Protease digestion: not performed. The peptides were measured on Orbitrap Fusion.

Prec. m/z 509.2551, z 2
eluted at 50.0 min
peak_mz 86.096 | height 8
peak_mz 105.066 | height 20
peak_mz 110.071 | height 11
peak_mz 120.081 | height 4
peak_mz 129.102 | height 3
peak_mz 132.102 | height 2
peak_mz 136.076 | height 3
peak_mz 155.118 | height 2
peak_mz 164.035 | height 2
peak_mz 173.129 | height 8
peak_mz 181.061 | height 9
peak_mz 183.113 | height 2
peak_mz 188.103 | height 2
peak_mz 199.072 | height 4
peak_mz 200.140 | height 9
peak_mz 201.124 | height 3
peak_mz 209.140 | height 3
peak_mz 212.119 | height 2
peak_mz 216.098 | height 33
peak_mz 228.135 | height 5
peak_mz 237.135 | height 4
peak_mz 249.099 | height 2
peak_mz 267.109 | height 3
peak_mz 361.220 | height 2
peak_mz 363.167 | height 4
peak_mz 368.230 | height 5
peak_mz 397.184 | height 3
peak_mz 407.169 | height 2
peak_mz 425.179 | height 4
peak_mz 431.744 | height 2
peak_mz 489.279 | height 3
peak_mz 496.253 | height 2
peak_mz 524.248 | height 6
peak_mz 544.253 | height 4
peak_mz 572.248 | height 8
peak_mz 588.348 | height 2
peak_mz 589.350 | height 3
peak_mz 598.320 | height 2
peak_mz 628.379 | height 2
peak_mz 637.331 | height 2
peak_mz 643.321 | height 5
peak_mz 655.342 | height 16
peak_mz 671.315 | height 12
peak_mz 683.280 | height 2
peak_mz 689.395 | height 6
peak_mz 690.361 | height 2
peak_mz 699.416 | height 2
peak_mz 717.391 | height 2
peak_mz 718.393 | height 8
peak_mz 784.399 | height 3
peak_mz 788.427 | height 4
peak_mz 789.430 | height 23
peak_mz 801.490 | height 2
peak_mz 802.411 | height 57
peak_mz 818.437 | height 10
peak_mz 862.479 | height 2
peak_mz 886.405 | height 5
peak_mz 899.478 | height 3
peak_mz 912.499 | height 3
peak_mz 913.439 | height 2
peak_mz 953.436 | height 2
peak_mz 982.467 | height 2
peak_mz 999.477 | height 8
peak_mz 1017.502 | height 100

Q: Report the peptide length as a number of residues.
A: Residues: 9.

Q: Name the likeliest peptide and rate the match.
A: SQFGTEHVL (confidence 0.99)

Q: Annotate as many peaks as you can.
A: 86.096 imm L/I, 110.071 imm H, 120.081 imm F, 132.102 y1, 188.103 a2, 199.072 b2-NH3, 216.098 b2, 363.167 b3, 368.230 y3, 425.179 internal-GTEH, 598.320 y5, 637.331 y6-H2O, 655.342 y6, 784.399 y7-H2O, 802.411 y7, 886.405 b8, 913.439 y8-NH3, 1017.502 parent
Likely interfering peptide: NLAENISRV (2+, m/z 508.28): 228.135 b2, 361.220 y3, 588.348 y5, 717.391 y6, 788.427 y7